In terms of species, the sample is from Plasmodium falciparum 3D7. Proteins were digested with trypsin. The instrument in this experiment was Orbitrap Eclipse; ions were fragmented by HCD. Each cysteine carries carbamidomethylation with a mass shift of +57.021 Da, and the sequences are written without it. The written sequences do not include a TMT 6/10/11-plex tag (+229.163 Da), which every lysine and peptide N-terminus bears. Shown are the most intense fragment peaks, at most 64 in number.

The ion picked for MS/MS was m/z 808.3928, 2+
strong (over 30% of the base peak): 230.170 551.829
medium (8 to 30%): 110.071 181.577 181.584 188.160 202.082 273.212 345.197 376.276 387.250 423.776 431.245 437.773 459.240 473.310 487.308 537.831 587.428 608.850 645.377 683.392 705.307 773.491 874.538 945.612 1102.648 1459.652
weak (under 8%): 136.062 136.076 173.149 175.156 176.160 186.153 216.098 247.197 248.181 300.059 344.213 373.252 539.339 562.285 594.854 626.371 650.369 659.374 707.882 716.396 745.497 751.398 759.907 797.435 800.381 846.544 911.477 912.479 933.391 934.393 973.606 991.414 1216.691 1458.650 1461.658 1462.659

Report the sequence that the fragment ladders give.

The precursor ion (m/z 808.3928, charge 2+) has a neutral mass of 1614.771 Da.

y fragments, read from the C-terminus, starting with one water and one proton (19.018):
y1 376.276: +357.258 = K(+229.16)
y2 539.339: +163.063 = Y
y3 626.371: +87.032 = S
y4 683.392: +57.021 = G
y5 797.435: +114.043 = N
y6 911.477: +114.042 = N
Gap between the last y ion and the whole peptide (MH+): 704.30 = unidentified residues

b series, N-terminal residue first, counted from a proton (1.007):
b1 345.197: +344.190 = D with the terminal +229.16
b2 459.240: +114.043 = N
b4 705.307: +246.067 = possibly D + M
b6 933.391: +228.084 = possibly M + P, or N + N

From these steps alone: DN<gap 246.067>NNGSYK.

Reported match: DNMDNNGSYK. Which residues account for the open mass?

The gap of 246.067 is MD, calculated 246.067.
The peptide's calculated mass is 1614.771 Da.

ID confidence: 99%
Marked peaks: 136.08 imm Y, 230.17 intact tag, 345.20 b1, 376.28 y1, 431.25 a2, 459.24 b2, 539.34 y2, 562.29 a3, 626.37 y3, 683.39 y4, 705.31 b4, 797.44 y5, 911.48 y6, 912.48 y6 isotope, 933.39 b6, 934.39 b6 isotope